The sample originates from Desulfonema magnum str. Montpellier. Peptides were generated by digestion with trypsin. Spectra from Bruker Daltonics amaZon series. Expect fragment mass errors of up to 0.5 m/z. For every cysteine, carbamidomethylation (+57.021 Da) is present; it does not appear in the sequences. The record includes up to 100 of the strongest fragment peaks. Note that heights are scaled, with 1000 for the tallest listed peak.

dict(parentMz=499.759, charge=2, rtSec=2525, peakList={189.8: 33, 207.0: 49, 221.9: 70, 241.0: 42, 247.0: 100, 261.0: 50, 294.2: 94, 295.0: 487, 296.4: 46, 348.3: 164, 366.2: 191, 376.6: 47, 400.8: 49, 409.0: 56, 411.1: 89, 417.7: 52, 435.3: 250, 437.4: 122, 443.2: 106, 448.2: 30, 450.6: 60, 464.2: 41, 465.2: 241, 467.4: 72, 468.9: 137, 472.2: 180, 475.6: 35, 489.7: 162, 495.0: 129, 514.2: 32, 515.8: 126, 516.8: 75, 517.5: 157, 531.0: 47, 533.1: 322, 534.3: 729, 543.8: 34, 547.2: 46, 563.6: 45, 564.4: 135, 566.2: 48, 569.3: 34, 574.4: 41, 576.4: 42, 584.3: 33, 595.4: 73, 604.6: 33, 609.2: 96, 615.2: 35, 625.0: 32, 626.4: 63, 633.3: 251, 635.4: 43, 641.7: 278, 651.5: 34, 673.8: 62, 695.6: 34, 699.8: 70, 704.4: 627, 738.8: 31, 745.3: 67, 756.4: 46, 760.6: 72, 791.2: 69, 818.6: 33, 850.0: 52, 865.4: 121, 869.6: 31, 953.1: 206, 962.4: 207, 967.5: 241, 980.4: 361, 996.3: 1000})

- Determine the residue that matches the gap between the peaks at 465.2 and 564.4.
  Observed difference: 99.2. Matching residue: valine (V). Residue mass: 99.1.

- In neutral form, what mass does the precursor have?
  997.503 Da; that is (m/z − 1.00728) times 2.

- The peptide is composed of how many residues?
  Residue count: 10.

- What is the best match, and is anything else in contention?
  MYAVVSSGGK, probability 99%

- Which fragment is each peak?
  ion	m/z
y_4	348.3
y_5	435.3
y_6	534.3
y_8	704.4
b_2	295.0
b_3	366.2
b_4	465.2
b_5	564.4
b_6	651.5
a_4	437.4
y_7 or b_6-H2O	633.3

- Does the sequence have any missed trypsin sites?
  None were missed.